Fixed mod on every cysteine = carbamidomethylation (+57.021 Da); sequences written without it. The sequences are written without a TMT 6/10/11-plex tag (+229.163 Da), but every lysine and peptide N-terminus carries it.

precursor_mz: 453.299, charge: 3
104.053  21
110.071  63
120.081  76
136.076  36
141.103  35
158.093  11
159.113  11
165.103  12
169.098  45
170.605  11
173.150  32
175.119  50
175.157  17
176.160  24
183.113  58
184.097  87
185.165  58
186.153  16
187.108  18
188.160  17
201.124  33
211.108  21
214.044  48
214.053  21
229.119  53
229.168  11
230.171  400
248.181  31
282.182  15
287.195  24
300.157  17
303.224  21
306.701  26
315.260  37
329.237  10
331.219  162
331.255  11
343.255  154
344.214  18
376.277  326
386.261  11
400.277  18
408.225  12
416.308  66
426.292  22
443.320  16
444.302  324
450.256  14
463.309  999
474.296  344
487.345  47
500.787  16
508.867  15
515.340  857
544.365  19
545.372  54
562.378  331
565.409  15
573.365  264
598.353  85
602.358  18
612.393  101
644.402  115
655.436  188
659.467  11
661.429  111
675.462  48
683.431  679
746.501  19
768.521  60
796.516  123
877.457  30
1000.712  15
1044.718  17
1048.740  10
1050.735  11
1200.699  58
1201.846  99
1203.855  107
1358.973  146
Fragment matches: 376.277 = y1 +K; 463.309 = y2 +S; 562.378 = y3 +V; 675.462 = y4 +L; 746.501 = y5 +A; 331.219 = b1 +T; 444.302 = b2 +I; 515.340 = b3 +A; 612.393 = b4 +P; 683.431 = b5 +A; 796.516 = b6 +L; 544.365 = y3-H2O; 426.292 = b2-H2O; 303.224 = a1; 416.308 = a2; 487.345 = a3; 655.436 = a5; 768.521 = a6; 141.103 = int. AP-CO; 159.113 = int. VS-CO; 169.098 = int. AP; 187.108 = int. VS; 282.182 = int. IAP; 230.171 = intact tag
Proposed sequence: TIAPALVSK (firm, 99%)
Mods: only the fixed ones | Share of listed intensity explained: 64% | From protein: Alpha-enolase (ENO1, P06733) | Protein positions: 72-80 | Species: Homo sapiens | Neutral mass: 1356.875 Da | Order not shown by the fragments: none

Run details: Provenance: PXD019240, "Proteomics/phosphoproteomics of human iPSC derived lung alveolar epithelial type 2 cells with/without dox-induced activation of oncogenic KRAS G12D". The sample comes from Homo sapiens. Experimental condition: strain: iPSC line with NKX2-1 GFP and SFTPC tdTomato reporters; material: iPSC-derived alveolar epithelial type 2 cells; genotype: doxycycline-inducible KRAS G12D in AAVS1; extract: whole proteome; tmt mix: doxycycline vs vehicle. Digest: trypsin. Recorded on Q Exactive HF-X. The peak lists were processed by MaxQuant, which moves fragments of known charge to their 1+ m/z.